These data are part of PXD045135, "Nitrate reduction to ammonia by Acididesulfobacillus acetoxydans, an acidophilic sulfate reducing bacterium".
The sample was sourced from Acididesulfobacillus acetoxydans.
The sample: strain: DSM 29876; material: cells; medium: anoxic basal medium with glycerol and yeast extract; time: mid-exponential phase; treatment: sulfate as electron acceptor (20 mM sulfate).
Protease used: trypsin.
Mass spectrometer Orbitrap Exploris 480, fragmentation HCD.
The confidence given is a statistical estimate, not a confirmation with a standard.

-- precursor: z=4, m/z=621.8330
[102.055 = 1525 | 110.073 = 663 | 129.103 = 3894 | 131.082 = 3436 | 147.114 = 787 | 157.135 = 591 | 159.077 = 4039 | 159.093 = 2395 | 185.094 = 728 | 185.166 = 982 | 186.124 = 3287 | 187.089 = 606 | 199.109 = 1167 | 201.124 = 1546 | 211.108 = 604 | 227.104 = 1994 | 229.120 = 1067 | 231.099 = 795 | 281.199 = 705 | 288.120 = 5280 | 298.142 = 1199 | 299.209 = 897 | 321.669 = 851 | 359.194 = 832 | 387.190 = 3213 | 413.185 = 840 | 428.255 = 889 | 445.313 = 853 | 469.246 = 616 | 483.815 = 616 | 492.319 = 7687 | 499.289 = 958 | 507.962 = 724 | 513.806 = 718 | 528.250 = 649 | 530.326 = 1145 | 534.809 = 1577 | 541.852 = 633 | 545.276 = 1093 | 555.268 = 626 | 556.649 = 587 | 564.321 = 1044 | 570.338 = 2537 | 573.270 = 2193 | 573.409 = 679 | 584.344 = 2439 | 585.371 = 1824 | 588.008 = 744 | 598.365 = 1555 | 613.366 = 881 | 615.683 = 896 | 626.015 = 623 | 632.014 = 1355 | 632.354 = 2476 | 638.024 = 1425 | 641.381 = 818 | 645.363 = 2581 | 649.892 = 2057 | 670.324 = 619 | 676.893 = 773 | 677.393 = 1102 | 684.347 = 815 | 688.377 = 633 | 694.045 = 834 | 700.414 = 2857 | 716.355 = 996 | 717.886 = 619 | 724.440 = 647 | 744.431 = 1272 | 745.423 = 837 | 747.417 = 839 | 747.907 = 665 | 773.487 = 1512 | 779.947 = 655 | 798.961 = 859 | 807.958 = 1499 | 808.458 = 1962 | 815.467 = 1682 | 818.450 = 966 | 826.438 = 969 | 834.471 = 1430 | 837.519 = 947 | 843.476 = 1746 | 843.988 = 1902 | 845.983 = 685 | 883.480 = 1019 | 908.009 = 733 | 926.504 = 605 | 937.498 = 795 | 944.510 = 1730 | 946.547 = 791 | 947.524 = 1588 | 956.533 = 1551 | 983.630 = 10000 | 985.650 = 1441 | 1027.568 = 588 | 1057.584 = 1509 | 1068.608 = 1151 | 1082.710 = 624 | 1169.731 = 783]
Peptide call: SAEVWPEAGGTTESVPLAEKGKLK (99%)
Modified residues: none
Elemental formula: C110H178N28O37
Theoretical neutral mass: 2483.2908 Da
Precursor error: +4.9 ppm
Bonds covered: 16 of 23
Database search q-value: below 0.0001
Protein's organism: Acididesulfobacillus acetoxydans
Precursor neutral mass: 2483.303 Da
Residues whose order the peaks leave open: S1-A2, G9-T11, P16-L17, A18-E19, G21-L23
Fragment annotation:
y1 +K 147.114
y4 +GKL 445.313
y5 +K 573.409
y7 +AE 773.487
y9 +PL 983.630
y9^2 492.319
y10 +V 1082.710
y10^2 541.852
y11 +S 1169.731
y11^2 585.371
y12^2 +E 649.892
y13^2 +T 700.414
y16^2 +GGT 807.958
y17^2 +A 843.476
y18^2 +E 908.009
y19^2 +P 956.533
y19^3 638.024
b2 +SA 159.077
b3 +E 288.120
b4 +V 387.190
b5 +W 573.270
b6 +P 670.324
y1-H2O 129.103
y12-NH3^2 641.381
y16-H2O^2 798.961
y17-H2O^2 834.471
y19-H2O^2 947.524
a2 131.082
a4 359.194
a5 545.276
int PE-CO 199.109
int EV-CO 201.124
int EV-H2O 211.108
int PE 227.104
int EV 229.120
int TE 231.099
int PEA 298.142
int WPE 413.185
E immonium 102.055
W immonium 159.093
y16^2 isotope 808.458
Likely co-fragmented peptide: GKIEAVGGKVEVG, charge 2, m/z 621.86; its peaks: b2 186.124, b3 299.209, b4 428.255, b5 499.289, y7 645.363, y8 744.431, y9 815.467, y10 944.510, b11 1068.608